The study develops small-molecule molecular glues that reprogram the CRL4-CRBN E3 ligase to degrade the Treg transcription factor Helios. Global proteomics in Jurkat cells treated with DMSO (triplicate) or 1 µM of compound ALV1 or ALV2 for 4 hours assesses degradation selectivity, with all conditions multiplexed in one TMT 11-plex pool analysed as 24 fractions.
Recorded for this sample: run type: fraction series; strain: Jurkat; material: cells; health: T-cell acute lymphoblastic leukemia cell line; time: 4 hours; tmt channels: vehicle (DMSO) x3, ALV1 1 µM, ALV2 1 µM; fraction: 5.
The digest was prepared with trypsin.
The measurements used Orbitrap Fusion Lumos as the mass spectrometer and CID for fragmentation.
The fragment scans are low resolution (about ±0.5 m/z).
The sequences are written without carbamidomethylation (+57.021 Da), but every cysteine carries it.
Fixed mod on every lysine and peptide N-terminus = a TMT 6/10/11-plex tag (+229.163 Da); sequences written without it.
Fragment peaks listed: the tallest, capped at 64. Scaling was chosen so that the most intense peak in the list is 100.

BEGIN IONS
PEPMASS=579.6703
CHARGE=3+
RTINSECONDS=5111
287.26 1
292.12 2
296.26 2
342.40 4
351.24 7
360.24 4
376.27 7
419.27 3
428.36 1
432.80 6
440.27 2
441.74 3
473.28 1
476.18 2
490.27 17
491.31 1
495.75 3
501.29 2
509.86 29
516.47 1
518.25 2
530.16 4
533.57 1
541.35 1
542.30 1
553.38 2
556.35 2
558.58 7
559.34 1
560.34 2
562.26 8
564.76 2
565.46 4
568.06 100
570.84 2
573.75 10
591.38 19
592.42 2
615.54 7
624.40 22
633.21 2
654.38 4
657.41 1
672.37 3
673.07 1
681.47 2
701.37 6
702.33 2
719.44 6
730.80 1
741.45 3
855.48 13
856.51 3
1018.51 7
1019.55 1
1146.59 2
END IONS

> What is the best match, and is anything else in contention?
PLTLSNYQTNK 99%

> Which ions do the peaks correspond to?
376.27 [y1], 490.27 [y2], 591.38 [y3], 719.44 [y4], 360.24 [y4++], 441.74 [y5++], 654.38 [b4], 741.45 [b5], 855.48 [b6], 1018.51 [b7], 509.86 [b7++], 1146.59 [b8], 624.40 [b9++], 701.37 [y4-H2O], 432.80 [y5-H2O++], 419.27 [b6-H2O++], 672.37 [b10-H2O++], 491.31 [y2 isotope], 592.42 [y3 isotope], 702.33 [y4-H2O isotope], 856.51 [b6 isotope], 1019.55 [b7 isotope]

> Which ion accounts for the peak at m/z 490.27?
The ion observed at m/z 490.27 is y2. It represents the last 2 residues (NK), charge 1+.

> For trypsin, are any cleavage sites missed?
None were missed.